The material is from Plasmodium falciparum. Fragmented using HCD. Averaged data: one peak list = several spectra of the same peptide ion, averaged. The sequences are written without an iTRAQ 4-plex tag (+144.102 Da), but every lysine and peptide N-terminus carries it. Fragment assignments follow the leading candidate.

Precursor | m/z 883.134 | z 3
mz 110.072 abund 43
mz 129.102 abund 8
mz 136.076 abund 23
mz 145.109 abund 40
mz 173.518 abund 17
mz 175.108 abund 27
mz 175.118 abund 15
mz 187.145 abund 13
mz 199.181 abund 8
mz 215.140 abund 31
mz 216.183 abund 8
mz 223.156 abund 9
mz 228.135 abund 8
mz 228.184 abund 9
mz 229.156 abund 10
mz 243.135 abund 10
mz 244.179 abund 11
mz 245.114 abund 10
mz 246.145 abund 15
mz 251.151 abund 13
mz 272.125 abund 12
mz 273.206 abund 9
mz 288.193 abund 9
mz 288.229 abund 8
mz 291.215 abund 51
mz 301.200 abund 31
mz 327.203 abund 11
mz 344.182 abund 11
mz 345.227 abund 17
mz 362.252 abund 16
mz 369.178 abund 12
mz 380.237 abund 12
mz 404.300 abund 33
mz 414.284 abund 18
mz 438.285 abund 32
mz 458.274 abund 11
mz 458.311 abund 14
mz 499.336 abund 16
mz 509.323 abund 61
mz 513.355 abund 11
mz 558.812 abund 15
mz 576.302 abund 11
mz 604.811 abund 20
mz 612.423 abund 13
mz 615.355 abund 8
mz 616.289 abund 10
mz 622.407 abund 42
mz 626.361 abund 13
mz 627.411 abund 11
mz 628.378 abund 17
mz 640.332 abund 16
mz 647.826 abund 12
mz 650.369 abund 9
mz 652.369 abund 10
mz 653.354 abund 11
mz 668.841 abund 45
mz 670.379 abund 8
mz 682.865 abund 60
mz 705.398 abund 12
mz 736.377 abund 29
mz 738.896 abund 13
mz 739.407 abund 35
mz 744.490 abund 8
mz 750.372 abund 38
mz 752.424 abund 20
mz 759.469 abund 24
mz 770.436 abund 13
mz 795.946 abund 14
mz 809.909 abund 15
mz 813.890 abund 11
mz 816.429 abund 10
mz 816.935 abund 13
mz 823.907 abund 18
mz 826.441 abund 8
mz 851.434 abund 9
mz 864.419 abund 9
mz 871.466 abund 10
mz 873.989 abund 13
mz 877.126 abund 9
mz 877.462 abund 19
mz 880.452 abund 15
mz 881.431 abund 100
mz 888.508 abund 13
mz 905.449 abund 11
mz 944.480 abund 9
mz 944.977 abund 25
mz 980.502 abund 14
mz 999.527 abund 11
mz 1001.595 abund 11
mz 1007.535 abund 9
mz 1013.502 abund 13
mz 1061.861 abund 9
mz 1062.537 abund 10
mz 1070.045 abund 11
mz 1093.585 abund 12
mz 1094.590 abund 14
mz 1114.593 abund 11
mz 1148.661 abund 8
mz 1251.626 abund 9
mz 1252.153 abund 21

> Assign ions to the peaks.
110.072 (H immonium), 136.076 (Y immonium), 145.109 (intact tag), 273.206 (y1-H2O), 291.215 (y1), 380.237 (y5(2+)), 438.285 (y2), 509.323 (y3), 576.302 (b7(2+)), 604.811 (b8(2+)), 622.407 (y4), 640.332 (b9(2+)), 668.841 (b10(2+)), 750.372 (b11(2+)), 759.469 (y5), 823.907 (b12(2+)), 877.126 (prec-H2O(3+)), 877.462 (prec-NH3(3+)), 880.452 (b13(2+)), 888.508 (y6), 944.977 (b14(2+)), 1001.595 (y7), 1013.502 (b15(2+)), 1070.045 (b16(2+)), 1148.661 (y8)

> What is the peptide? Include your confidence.
1. FETEKNNGAGYFLEHLAFK [high, 99%]

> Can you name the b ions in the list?
b7, b8, b9, b10, b11, b12, b13, b14, b15 and b16.

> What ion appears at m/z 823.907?
Peak at m/z 823.907, assigned b12(2+): the first 12 residues (FETEKNNGAGYF), charge 2+.

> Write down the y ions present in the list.
y1, y2, y3, y4, y5, y6, y7 and y8.